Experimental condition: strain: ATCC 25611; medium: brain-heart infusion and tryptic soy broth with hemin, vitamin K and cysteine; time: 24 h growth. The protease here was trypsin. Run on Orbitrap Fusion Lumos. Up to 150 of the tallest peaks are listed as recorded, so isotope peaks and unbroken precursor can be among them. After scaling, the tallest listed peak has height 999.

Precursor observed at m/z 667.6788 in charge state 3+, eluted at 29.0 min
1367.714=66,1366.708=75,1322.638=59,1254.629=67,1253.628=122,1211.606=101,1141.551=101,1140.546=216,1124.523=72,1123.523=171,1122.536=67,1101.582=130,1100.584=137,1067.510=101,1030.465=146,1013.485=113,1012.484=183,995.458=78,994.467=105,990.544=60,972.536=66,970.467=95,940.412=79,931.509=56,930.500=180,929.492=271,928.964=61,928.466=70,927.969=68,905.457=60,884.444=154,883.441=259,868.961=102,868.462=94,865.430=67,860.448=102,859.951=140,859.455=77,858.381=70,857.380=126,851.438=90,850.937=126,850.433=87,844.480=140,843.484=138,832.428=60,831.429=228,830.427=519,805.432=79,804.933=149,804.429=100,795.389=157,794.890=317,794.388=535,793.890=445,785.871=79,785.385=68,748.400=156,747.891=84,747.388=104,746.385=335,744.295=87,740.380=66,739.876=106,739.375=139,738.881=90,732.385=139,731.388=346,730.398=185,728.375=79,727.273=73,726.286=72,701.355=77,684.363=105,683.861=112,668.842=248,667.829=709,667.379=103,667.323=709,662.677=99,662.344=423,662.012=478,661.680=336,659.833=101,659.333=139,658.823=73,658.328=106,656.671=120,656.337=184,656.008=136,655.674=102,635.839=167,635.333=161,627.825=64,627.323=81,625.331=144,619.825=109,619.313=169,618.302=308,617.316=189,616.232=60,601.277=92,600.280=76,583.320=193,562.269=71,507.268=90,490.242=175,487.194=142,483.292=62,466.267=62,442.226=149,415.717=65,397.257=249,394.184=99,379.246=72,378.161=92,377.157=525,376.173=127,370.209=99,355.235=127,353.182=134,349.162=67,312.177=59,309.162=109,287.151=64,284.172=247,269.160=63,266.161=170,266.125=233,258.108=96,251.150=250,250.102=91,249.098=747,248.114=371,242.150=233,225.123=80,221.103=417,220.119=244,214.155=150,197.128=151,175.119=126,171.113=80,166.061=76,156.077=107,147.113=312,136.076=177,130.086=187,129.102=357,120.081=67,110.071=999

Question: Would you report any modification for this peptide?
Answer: None.

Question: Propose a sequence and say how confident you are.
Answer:
1. QHQLQLIQEHYADLHK | almost certain, 99%

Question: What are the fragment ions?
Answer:
m/z 110.071: immonium H
m/z 129.102: y1-18
m/z 130.086: y1-17
m/z 136.076: immonium Y
m/z 147.113: y1
m/z 214.155: int(QL-28)
m/z 242.150: int(QL)
m/z 248.114: b2-18
m/z 249.098: b2-17
m/z 250.102: b2-17 isotope
m/z 251.150: int(LH)
m/z 258.108: int(QE)
m/z 266.125: b2
m/z 266.161: y2-18
m/z 284.172: y2
m/z 309.162: b5-18^2+
m/z 355.235: int(LQL)
m/z 370.209: int(QLQ)
m/z 376.173: b3-18
m/z 377.157: b3-17
m/z 378.161: b3-17 isotope
m/z 379.246: y3-18
m/z 394.184: b3
m/z 397.257: y3
m/z 442.226: y7^2+
m/z 483.292: int(QLQL)
m/z 487.194: int(HYAD)
m/z 490.242: b4-17
m/z 507.268: b4
m/z 562.269: y9-17^2+
m/z 583.320: y5
m/z 617.316: b5-18
m/z 618.302: b5-17
m/z 619.825: b10-17^2+
m/z 627.323: y10^2+
m/z 627.825: y10^2+ isotope
m/z 635.333: b5
m/z 661.680: precursor-18^3+
m/z 662.012: precursor-17^3+
m/z 662.344: precursor-17^3+ isotope
m/z 662.677: precursor-17^3+ 2nd isotope
m/z 683.861: y11^2+
m/z 684.363: y11^2+ isotope
m/z 701.355: b11-17^2+
m/z 728.375: y6-18
m/z 730.398: b6-18
m/z 731.388: b6-17
m/z 732.385: b6-17 isotope
m/z 738.881: y12-18^2+
m/z 739.375: y12-17^2+
m/z 739.876: y12-17^2+ isotope
m/z 740.380: y12-17^2+ 2nd isotope
m/z 746.385: y6
m/z 747.388: y6 isotope
m/z 793.890: b13-18^2+
m/z 794.388: b13-17^2+
m/z 794.890: b13-17^2+ isotope
m/z 795.389: b13-17^2+ 2nd isotope
m/z 804.429: y13^2+
m/z 804.933: y13^2+ isotope
m/z 805.432: y13^2+ 2nd isotope
m/z 843.484: b7-18
m/z 850.433: b14-18^2+
m/z 850.937: b14-18^2+ isotope
m/z 851.438: b14-18^2+ 2nd isotope
m/z 859.455: y14-18^2+
m/z 859.951: y14-17^2+
m/z 860.448: y14-17^2+ isotope
m/z 865.430: y7-18
m/z 868.462: y14^2+
m/z 868.961: y14^2+ isotope
m/z 883.441: y7
m/z 884.444: y7 isotope
m/z 927.969: b15^2+
m/z 928.466: b15^2+ isotope
m/z 928.964: b15^2+ 2nd isotope
m/z 972.536: b8-17
m/z 994.467: y8-18
m/z 995.458: y8-17
m/z 1012.484: y8
m/z 1013.485: y8 isotope
m/z 1100.584: b9-18
m/z 1101.582: b9-18 isotope
m/z 1122.536: y9-18
m/z 1123.523: y9-17
m/z 1124.523: y9-17 isotope
m/z 1140.546: y9
m/z 1141.551: y9 isotope
m/z 1253.628: y10
m/z 1254.629: y10 isotope
m/z 1366.708: y11
m/z 1367.714: y11 isotope

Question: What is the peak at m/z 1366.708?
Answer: The ion at m/z 1366.708 is y11, corresponding to the last 11 residues (LIQEHYADLHK), charge 1+.